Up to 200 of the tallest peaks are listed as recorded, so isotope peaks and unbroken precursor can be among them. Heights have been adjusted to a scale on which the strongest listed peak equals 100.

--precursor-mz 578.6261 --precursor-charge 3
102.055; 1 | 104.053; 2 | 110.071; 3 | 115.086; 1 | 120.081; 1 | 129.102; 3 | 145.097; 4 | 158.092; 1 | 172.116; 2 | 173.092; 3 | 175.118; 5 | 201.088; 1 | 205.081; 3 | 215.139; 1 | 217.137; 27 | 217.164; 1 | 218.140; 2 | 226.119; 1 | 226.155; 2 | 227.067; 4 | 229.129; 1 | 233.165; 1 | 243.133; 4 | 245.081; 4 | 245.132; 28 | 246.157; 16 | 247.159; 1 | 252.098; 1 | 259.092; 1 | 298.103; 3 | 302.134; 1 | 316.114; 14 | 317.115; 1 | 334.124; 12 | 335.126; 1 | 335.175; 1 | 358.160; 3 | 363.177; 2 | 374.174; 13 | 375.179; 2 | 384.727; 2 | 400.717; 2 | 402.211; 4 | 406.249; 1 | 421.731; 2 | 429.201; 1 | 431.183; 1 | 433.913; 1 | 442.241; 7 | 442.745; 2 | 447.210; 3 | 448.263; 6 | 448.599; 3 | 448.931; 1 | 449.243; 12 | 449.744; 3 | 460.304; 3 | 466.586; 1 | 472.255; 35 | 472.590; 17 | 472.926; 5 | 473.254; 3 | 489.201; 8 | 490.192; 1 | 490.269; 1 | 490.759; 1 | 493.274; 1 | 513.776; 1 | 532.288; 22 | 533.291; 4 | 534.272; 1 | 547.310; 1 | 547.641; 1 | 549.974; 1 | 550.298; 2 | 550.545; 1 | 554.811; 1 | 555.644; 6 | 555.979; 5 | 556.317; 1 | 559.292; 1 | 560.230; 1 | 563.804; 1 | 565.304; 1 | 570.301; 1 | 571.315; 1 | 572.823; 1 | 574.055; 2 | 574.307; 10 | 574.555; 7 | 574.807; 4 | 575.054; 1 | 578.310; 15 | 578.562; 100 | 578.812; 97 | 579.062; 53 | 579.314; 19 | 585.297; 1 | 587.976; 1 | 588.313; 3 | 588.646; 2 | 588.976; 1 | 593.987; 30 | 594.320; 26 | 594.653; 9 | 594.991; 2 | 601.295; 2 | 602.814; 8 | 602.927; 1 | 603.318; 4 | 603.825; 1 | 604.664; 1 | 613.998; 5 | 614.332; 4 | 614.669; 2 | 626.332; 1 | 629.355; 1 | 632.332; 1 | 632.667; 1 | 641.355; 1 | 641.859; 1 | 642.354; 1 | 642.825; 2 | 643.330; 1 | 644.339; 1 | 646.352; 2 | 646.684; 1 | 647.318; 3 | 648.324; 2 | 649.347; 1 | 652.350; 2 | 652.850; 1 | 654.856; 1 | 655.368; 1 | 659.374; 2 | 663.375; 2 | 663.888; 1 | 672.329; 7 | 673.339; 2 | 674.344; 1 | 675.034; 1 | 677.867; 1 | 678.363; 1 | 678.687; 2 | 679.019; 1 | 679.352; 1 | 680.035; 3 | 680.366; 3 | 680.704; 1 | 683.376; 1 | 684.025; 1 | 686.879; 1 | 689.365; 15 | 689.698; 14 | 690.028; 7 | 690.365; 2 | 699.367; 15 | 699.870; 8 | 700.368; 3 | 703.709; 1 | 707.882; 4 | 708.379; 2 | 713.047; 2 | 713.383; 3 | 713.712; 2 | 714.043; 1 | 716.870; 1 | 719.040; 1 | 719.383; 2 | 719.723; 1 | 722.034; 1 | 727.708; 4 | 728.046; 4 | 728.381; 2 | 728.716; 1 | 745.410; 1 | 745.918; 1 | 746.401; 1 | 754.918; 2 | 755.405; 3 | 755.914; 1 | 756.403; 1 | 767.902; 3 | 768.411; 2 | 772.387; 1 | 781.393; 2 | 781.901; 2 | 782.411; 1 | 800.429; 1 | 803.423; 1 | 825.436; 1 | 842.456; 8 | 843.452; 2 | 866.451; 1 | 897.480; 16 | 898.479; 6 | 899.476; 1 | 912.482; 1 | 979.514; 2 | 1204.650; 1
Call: TAEEVPQHPPVKMDR (0.90)
Modifications: none; Calculated mass: 1732.8567 Da; Explained intensity: 6%; Cleavages seen: 8 of 14; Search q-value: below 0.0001; Protein match: DNA primase (dnaG, B2UM01); Protein's organism: Akkermansia muciniphila
Annotation: y10^2 602.814; y7 842.456; y1 175.118; a2 145.097; y10^2+i 603.318; b2 173.092; Imm-H 110.071; y11^2 652.350; y7+i 843.452; Imm-M 104.053; y13^2 781.393; y13^2+i 781.901; y7^2 421.731; y8 979.514; y6 745.410; Imm-E 102.055; y11^2+i 652.850; y12^2 716.870; y7-NH3 825.436; y10^2+2i 603.825; y1-NH3 158.092; y13-H2O^2 772.387; b3 302.134

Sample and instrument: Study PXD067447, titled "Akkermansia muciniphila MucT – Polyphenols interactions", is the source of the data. Species of origin: Akkermansia muciniphila ATCC BAA-835. Sample conditions: strain: MucT (ATCC BAA-835); material: cells; medium: basal medium; treatment: vehicle control; time: 21 h. Digestion enzyme: trypsin. Measured on Orbitrap Exploris 480 (HCD).